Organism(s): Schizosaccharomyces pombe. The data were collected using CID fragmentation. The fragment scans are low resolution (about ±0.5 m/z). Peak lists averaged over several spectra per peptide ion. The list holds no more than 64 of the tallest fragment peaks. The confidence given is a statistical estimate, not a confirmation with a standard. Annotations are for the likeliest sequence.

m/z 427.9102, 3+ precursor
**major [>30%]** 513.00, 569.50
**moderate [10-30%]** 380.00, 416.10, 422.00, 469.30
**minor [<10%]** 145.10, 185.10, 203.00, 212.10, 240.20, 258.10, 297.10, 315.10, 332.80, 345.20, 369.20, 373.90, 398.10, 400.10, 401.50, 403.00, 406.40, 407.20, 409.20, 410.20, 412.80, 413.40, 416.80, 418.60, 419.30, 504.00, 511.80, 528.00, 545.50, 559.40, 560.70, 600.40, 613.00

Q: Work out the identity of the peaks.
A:
* 600.40 = y(6)
* 369.20 = y(7)^2
* 469.30 = y(9)^2
* 513.00 = y(10)^2
* 569.50 = y(11)^2
* 380.00 = y(11)^3
* 145.10 = b(2)
* 345.20 = b(4)
* 416.10 = b(5)
* 240.20 = b(3)-H2O
* 422.00 = p-H2O^3

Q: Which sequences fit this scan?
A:
#1 GSISAEHGLGLLK (secure)

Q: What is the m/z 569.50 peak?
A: m/z 569.50: y(11)^2, the last 11 residues (ISAEHGLGLLK), charge 2+.

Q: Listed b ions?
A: b2, b4 and b5.